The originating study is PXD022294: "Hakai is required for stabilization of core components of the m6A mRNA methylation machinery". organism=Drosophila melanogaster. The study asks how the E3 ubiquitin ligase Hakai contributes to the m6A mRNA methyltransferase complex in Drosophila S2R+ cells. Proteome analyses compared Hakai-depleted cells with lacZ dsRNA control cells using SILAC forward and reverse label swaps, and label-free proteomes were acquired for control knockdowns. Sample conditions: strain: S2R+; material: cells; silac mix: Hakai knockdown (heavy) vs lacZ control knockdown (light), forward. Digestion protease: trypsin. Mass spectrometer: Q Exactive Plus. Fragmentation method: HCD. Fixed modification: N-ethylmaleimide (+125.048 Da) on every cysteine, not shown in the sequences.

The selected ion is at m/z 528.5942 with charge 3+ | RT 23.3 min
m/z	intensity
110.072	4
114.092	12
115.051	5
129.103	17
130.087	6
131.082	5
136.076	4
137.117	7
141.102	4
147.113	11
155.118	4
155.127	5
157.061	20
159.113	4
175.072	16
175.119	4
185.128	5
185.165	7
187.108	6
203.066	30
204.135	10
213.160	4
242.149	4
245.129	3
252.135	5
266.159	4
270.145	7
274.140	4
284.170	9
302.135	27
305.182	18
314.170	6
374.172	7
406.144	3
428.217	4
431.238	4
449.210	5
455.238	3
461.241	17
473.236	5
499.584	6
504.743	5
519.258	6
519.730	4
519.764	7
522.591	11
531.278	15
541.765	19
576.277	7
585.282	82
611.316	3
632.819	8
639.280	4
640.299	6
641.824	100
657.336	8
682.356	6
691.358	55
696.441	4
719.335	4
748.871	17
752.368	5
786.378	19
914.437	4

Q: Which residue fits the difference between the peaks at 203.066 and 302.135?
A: The gap amounts to 99.069; the matching residue is valine (V) at residue mass 99.068.

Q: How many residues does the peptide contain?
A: The peptide has 14 residues.

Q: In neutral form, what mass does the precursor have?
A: From (m/z − 1.00728) × 3 we get 1582.761 Da.

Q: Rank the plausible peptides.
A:
1. SDVLSHREEPETGK | firm, 99%

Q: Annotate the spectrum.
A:
| m/z | ion |
|---|---|
| 110.072 | imm(H) |
| 129.103 | y1-H2O+ |
| 130.087 | y1-NH3+ |
| 147.113 | y1+ |
| 175.072 | a2+ |
| 185.165 | internal VL-CO |
| 187.108 | y2-NH3+ |
| 203.066 | b2+ |
| 204.135 | y2+ |
| 213.160 | internal VL |
| 274.140 | a3+ |
| 302.135 | b3+ |
| 305.182 | y3+ |
| 428.217 | y11+++ |
| 461.241 | y12+++ |
| 473.236 | y8++ |
| 499.584 | y13+++ |
| 522.591 | p-H2O+++ |
| 531.278 | y5+ |
| 541.765 | y9++ |
| 576.277 | y10-H2O++ |
| 585.282 | y10++ |
| 632.819 | y11-H2O++ |
| 640.299 | b11++ |
| 641.824 | y11++ |
| 682.356 | y12-H2O++ |
| 691.358 | y12++ |
| 719.335 | b13++ |
| 748.871 | y13++ |